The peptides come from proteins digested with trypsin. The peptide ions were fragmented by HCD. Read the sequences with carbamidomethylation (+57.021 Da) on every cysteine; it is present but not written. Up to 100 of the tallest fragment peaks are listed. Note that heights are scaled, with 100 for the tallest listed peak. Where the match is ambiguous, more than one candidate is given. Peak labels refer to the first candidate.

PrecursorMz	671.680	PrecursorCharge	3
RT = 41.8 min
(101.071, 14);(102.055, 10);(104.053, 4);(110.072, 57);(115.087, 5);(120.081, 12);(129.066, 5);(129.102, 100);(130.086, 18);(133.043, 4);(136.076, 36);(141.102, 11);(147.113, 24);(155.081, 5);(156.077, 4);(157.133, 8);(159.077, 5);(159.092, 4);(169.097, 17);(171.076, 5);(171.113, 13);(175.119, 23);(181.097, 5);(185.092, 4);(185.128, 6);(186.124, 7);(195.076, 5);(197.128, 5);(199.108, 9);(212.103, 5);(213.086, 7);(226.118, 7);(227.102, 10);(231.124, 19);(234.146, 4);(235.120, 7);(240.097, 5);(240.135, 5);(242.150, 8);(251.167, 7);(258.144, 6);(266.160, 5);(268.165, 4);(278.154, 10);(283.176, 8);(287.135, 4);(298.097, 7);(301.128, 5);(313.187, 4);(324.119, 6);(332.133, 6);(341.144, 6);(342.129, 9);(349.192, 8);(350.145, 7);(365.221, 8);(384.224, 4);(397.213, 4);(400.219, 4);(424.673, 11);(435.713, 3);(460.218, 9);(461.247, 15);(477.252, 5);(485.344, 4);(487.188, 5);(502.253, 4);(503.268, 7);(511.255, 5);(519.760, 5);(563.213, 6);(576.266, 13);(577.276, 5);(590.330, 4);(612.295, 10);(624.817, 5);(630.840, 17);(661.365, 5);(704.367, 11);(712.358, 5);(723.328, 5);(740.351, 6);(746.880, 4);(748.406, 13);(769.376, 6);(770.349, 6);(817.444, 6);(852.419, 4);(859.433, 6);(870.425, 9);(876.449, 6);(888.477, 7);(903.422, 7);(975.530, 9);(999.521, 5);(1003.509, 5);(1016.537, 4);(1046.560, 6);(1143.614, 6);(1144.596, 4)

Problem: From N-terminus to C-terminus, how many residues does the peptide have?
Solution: It has 19 residues.

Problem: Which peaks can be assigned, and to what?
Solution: y1 +K = 147.113, y2 +M = 278.154, y3 +A = 349.192, y4 +Q = 477.252, y5 +L = 590.330, y6 +A = 661.365, y7 +S = 748.406, y8 +Q = 876.449, y9 +V = 975.530, y10 +A = 1046.560, y11 +P = 1143.614, y14²⁺ +PDH = 746.880, b2 +TP = 199.108, b4 +GK = 384.224, b8 = 870.425, b8²⁺ = 435.713, b10²⁺ +PA = 519.760, b14²⁺ = 712.358, y1-H2O = 129.102, y1-NH3 = 130.086, y4-NH3 = 460.218, y8-NH3 = 859.433, b2-H2O = 181.097, b5-H2O = 503.268, b8-H2O = 852.419, b10-NH3²⁺ = 511.255, b12-NH3²⁺ = 624.817, a2 = 171.113, int PAV = 268.165, int PGK = 283.176, int QSA = 287.135, int ALQ = 313.187, int HPD = 350.145, int QSAL = 400.219, imm Q = 101.071, imm M = 104.053, imm H = 110.072

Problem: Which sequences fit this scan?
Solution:
1. TPGKHPDHPAVQSALQAMK [99%]

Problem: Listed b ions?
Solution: b2, b4, b8, b10 and b14.

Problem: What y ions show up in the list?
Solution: y1, y2, y3, y4, y5, y6, y7, y8, y9, y10, y11 and y14.